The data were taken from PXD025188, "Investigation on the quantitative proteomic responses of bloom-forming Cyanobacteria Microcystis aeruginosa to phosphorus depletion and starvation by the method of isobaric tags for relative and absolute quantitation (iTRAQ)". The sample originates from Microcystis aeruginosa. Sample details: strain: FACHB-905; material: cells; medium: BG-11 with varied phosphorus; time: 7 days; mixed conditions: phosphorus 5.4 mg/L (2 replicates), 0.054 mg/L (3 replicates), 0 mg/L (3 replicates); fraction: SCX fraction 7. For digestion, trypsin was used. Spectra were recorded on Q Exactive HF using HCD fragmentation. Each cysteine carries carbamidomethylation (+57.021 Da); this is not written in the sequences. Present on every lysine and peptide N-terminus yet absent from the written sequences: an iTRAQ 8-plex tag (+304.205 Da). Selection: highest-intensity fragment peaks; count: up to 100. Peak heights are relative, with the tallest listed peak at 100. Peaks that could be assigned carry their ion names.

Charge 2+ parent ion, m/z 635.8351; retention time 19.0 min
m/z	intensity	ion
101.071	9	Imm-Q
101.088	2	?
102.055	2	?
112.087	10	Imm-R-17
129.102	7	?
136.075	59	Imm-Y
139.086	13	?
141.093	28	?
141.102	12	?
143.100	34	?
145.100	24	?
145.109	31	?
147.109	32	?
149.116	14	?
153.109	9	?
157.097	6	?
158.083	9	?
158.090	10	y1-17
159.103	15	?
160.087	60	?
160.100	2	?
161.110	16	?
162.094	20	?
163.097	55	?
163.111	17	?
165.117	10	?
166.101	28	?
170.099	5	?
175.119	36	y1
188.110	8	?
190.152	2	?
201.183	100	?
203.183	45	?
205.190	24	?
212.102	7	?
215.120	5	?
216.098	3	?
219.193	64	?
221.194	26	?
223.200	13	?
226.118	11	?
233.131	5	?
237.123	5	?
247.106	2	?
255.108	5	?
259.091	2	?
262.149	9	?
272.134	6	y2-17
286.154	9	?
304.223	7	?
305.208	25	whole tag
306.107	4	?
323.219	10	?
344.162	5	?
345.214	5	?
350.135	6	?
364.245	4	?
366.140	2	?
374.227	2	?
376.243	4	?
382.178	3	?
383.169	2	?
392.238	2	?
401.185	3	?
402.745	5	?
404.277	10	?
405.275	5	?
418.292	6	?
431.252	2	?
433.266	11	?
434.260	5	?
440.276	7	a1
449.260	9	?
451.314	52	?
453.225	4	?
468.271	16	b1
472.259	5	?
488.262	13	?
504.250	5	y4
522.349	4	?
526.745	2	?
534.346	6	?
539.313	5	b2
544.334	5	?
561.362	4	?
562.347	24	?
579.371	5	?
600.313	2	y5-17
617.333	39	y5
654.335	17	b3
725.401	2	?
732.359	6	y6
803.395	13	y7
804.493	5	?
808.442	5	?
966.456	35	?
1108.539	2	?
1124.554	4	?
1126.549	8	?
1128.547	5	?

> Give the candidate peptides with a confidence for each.
YADLSQNR
ID confidence: confident

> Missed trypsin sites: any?
None were missed.

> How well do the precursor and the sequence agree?
The error is -5.0 ppm, given a calculated m/z of 635.8383.

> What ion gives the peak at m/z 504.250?
m/z 504.250 is due to y4, that is, the last 4 residues (SQNR), charge 1+.

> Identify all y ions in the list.
y1, y4, y5, y6 and y7.